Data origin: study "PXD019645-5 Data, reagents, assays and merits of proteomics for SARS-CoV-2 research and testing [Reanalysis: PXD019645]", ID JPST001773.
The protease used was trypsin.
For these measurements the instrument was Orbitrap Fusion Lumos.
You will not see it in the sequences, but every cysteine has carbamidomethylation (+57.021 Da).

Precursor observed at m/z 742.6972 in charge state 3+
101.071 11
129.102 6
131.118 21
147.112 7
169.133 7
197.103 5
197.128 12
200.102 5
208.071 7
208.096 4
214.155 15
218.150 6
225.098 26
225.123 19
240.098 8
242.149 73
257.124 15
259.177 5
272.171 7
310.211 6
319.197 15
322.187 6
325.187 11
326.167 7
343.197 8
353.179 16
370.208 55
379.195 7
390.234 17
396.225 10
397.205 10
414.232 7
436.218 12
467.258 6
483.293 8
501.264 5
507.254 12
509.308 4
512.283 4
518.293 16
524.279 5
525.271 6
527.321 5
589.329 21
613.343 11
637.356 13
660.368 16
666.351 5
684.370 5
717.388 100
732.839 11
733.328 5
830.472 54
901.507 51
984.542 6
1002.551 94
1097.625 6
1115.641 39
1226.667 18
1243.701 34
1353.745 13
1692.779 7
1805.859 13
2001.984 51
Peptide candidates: {"SHPVIIDLDEEDRQQEFR": "good, 90%"}
Formula: C95H148N28O34
Monoisotopic mass: 2225.0713 Da
Fragment assignments: 322.19: y2, 732.84: y11²⁺, 1692.78: y13, 1805.86: y14, 2001.98: y16, 225.10: b2, 197.10: a2, 101.07: imm Q